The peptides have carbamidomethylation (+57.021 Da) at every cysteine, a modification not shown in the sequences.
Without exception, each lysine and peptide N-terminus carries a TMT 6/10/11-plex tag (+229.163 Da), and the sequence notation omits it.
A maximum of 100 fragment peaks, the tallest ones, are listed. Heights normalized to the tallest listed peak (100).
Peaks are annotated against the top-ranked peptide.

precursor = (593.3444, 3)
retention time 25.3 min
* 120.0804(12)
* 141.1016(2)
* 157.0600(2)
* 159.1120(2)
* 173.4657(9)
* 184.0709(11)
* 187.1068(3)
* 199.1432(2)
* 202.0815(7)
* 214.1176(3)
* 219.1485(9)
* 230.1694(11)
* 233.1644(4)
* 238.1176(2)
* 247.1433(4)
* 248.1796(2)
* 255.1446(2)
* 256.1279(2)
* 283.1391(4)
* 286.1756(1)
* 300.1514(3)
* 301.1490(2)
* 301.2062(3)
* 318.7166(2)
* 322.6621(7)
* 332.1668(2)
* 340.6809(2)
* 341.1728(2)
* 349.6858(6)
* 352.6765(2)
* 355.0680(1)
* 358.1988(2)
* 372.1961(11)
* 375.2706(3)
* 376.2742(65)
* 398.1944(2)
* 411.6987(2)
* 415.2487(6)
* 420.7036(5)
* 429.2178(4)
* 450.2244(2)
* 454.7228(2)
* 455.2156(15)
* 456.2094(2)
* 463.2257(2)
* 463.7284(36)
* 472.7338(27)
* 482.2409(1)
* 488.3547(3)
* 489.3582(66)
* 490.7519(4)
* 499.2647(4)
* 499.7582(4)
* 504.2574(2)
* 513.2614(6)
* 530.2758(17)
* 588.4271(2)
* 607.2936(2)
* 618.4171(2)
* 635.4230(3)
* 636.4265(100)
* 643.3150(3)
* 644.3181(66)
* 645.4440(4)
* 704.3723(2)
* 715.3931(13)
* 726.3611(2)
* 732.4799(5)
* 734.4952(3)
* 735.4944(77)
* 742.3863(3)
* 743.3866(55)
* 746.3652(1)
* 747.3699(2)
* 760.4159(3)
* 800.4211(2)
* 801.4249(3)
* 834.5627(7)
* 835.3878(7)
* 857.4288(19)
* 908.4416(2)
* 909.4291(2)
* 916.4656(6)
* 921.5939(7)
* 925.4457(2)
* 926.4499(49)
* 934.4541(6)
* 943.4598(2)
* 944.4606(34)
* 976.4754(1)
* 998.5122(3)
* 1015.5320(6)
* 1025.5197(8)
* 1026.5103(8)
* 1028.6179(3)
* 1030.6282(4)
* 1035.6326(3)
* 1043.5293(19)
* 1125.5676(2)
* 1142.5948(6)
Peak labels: [(376.2742, "y1+ +K"), (489.3582, "y2+ +L"), (636.4265, "y3+ +F"), (318.7166, "y3++"), (735.4944, "y4+ +V"), (834.5627, "y5+ +V"), (921.5939, "y6+ +S"), (1035.6326, "y7+ +N"), (301.2062, "b1+ +A"), (415.2487, "b2+ +N"), (530.2758, "b3+ +D"), (644.3181, "b4+ +N"), (743.3866, "b5+ +V"), (857.4288, "b6+ +N"), (944.4606, "b7+ +S"), (1043.5293, "b8+ +V"), (1142.5948, "b9+ +V"), (618.4171, "y3-H2O+"), (726.3611, "b5-NH3+"), (926.4499, "b7-H2O+"), (1025.5197, "b8-H2O+"), (1026.5103, "b8-NH3+"), (1125.5676, "b9-NH3+"), (715.3931, "a5+"), (916.4656, "a7+"), (1015.5320, "a8+"), (159.1120, "int(SV-CO)"), (184.0709, "int(NS-H2O)"), (187.1068, "int(SV)"), (199.1432, "int(VV)"), (202.0815, "int(NS)"), (214.1176, "int(NV)"), (219.1485, "int(VF-CO)"), (247.1433, "int(VF)"), (283.1391, "int(VNS-H2O)"), (286.1756, "int(SVV)"), (301.1490, "int(VNS)"), (120.0804, "immonium F"), (230.1694, "intact tag")]
Ranking:
- ANDNVNSVVFLK, secure, 99%
PTMs: only the fixed ones | Formula: C74[13C]8H134N18[15N]2O23 | Monoisotopic mass: 1777.0140 Da | Mass error: -1.5 ppm | Explained intensity: 73% | Bonds covered: 11 of 11 | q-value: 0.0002 | Organism: Chaetomium thermophilum | Order not fixed by the main ion series: none

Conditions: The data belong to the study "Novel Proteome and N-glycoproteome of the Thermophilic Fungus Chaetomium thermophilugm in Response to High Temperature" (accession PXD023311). Biological source: Thermochaetoides thermophila. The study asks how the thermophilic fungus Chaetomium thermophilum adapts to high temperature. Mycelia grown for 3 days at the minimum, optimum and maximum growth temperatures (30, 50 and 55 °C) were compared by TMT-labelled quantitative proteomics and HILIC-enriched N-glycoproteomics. Conditions of this sample: strain: CGMCC 3.17990; material: mycelium; medium: CCM medium; time: 3 days growth; temperature: 30, 50 and 55 °C mixed in one TMT set; fraction: 10. The proteins had been digested by trypsin. The mass spectrometer used was Q Exactive Plus, with HCD as the fragmentation method.